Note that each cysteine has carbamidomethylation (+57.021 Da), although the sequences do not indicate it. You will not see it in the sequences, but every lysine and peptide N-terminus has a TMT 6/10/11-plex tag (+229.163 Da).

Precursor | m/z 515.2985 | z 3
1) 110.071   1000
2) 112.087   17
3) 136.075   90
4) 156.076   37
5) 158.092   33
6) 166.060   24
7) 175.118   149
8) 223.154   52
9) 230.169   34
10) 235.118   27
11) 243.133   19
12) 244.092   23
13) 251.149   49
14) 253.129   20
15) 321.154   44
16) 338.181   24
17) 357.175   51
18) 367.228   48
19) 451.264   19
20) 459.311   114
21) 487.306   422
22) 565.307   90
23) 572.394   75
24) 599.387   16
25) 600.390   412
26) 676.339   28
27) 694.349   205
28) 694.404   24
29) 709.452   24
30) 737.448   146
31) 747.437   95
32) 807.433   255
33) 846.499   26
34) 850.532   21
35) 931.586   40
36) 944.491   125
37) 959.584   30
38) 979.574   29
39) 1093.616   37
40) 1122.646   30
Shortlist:
1. SGLIHLENLYR (prob. 99%)
Calculated monoisotopic mass: 1542.8721 Da | Explained intensity: 90% | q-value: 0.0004 | Neutral mass: 1542.874 Da | Residues whose order the peaks leave open: S1-L3
Labelled peaks:
175.118: y(1)
338.181: y(2)
451.264: y(3)
565.307: y(4)
694.349: y(5)
807.433: y(6)
944.491: y(7)
487.306: b(3)
600.390: b(4)
737.448: b(5)
850.532: b(6)
979.574: b(7)
1093.616: b(8)
158.092: y(1)-NH3
321.154: y(2)-NH3
676.339: y(5)-H2O
459.311: a(3)
572.394: a(4)
709.452: a(5)
223.154: IH-CO internal
243.133: LE internal
244.092: EN internal
251.149: IH internal
357.175: LEN internal
110.071: immonium H
112.087: immonium R-NH3
136.075: immonium Y
230.169: cleaved tag

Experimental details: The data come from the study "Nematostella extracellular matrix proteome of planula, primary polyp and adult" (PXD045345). Taxon: Nematostella vectensis. Sample details: material: decellularized mesoglea (extracellular matrix). The protease here was trypsin. Instrument: Q Exactive.